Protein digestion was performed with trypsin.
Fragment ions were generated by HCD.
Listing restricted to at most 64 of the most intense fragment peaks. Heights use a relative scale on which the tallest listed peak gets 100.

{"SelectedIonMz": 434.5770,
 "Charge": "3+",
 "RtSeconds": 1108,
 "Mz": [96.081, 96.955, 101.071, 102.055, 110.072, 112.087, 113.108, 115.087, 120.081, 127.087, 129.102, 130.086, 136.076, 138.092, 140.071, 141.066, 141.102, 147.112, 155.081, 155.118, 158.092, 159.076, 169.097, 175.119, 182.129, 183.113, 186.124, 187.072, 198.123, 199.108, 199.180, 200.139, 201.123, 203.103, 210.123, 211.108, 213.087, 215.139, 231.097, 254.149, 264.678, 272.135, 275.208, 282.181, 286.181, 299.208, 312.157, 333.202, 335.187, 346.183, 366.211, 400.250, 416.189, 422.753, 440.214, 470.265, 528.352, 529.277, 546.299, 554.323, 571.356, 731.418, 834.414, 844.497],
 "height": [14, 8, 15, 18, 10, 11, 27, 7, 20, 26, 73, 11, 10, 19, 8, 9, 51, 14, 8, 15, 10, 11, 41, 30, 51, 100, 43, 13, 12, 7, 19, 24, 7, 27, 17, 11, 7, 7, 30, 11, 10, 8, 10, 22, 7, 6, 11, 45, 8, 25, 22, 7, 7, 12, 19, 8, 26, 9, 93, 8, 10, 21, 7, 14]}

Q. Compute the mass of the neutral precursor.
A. Applying (m/z − 1.00728) × 3 yields 1300.709 Da.

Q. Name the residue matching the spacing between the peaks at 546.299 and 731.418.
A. With a residue mass of 185.116, lysine (K) with carbamidomethylation matches the gap of 185.119.

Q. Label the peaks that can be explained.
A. 101.071 is a1, 102.055 is Imm-E, 112.087 is Imm-R-NH3, 158.092 is y1-NH3, 175.119 is y1, 200.139 is a2, 210.123 is b2-H2O, 211.108 is b2-NH3, 272.135 is y2-NH3, 312.157 is b3-NH3, 346.183 is y3, 366.211 is y6++, 416.189 is y4-NH3, 422.753 is y7++, 440.214 is b4-H2O, 470.265 is b8-NH3++, 529.277 is y5-NH3, 546.299 is y5, 731.418 is y6, 844.497 is y7

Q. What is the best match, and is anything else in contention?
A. QVTELK[Carbamidomethyl]LSGNR
Estimated confidence: fairly high, 90%

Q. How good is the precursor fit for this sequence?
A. The error is -0.6 ppm relative to the theoretical m/z of 434.5772.

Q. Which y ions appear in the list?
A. y1, y3, y5, y6 and y7.

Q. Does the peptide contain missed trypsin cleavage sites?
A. None were missed.

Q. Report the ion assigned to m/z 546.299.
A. The annotation at m/z 546.299 is y5, which stands for the last 5 residues (LSGNR), charge 1+.